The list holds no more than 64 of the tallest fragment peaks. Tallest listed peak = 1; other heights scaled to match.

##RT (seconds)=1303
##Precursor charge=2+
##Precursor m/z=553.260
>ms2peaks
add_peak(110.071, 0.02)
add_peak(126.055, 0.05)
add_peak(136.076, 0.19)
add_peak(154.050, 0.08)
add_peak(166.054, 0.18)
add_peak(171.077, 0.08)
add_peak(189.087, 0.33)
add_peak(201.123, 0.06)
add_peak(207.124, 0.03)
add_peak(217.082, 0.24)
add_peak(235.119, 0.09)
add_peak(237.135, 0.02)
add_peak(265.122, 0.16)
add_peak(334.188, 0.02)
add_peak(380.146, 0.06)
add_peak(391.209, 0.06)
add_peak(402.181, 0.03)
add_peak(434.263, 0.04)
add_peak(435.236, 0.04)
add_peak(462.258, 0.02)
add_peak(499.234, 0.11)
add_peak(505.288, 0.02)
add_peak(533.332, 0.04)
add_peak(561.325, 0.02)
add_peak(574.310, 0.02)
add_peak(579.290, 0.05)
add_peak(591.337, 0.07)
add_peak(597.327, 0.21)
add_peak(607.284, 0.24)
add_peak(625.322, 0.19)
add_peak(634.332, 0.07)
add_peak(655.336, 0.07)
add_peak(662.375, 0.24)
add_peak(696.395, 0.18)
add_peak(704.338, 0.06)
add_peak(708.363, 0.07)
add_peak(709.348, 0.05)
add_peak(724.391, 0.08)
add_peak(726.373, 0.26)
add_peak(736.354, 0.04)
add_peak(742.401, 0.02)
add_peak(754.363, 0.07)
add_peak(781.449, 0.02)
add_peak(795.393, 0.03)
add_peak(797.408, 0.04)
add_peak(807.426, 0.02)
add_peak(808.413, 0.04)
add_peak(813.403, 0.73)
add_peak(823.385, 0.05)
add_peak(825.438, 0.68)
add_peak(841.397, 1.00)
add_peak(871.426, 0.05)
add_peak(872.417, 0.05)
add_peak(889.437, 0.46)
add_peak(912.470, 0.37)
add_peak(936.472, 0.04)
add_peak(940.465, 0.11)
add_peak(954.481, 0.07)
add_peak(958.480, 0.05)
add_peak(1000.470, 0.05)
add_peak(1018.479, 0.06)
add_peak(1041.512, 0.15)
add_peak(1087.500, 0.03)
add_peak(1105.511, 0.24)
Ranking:
1) SEYARPHVM[+15.9949] (99%)
PTMs: oxidation on M9; Chemical formula: C47H72N14O15S; Cleavages seen: 8 of 8; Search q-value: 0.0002
Labelled peaks: immonium H at 110.071, immonium Y at 136.076, y1 at 166.054, a2 at 189.087, y2-64 at 201.123, PH-28 internal at 207.124, b2 at 217.082, PH internal at 235.119, HV internal at 237.135, y2 at 265.122, PHV internal at 334.188, b3 at 380.146, YAR internal at 391.209, y3 at 402.181, y4-64 at 435.236, ARPH internal at 462.258, y4 at 499.234, a5 at 579.290, y5-64 at 591.337, b5 at 607.284, y5 at 655.336, y6-64 at 662.375, b6 at 704.338, y6-17 at 709.348, y6 at 726.373, a7 at 813.403, b7-18 at 823.385, y7-64 at 825.438, b7 at 841.397, y7-17 at 872.417, y7 at 889.437, a8 at 912.470, b8 at 940.465, y8-64 at 954.481, y8-18 at 1000.470, y8 at 1018.479, parent at 1105.511

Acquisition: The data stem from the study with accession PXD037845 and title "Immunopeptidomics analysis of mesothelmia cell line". The sample was taken from Homo sapiens. The peptides were not produced by a protease digestion step. Instrument used: Orbitrap Fusion.